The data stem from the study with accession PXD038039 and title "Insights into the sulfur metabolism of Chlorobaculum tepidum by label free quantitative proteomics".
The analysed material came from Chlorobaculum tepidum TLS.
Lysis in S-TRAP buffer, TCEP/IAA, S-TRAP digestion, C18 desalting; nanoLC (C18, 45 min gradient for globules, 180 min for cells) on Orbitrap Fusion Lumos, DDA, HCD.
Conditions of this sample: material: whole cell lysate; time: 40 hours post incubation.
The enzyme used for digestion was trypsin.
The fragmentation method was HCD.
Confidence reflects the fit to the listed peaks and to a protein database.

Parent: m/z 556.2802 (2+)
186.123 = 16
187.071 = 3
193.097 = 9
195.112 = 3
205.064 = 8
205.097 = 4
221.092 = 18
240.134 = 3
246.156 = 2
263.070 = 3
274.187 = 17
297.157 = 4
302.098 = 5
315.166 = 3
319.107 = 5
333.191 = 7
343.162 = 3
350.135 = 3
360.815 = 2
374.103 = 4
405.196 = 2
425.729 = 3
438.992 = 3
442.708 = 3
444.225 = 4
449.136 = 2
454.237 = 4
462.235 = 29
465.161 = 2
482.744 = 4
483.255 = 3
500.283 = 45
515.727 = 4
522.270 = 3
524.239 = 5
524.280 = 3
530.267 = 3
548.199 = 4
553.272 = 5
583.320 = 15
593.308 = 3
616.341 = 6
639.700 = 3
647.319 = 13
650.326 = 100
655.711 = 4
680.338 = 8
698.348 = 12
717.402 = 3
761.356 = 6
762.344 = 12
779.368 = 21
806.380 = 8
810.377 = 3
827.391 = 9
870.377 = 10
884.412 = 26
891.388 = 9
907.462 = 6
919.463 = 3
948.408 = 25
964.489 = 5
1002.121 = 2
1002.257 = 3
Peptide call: FGKEPGYASR
Confidence in the match: 99%
Other possibilities: none
Elemental formula: C50H74N14O15 | Calculated mass: 1110.5458 Da | Share of listed intensity explained: 38% | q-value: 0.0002 | Source protein: ABC transporter, ATP-binding protein (CT2105, Q8KAQ1) | Residues: 65-74 | Observed mass: 1110.546 Da
Ions assigned: 650.326 is y6, 462.235 is b4, 779.368 is b7, 762.344 is b7-NH3, 333.191 is b3, 761.356 is b7-H2O, 907.462 is y8, 553.272 is y5, 964.489 is y9, 444.225 is b4-H2O, 454.237 is y8²⁺, 205.097 is b2, 482.744 is y9²⁺, 297.157 is internal GKE-H2O, 315.166 is internal GKE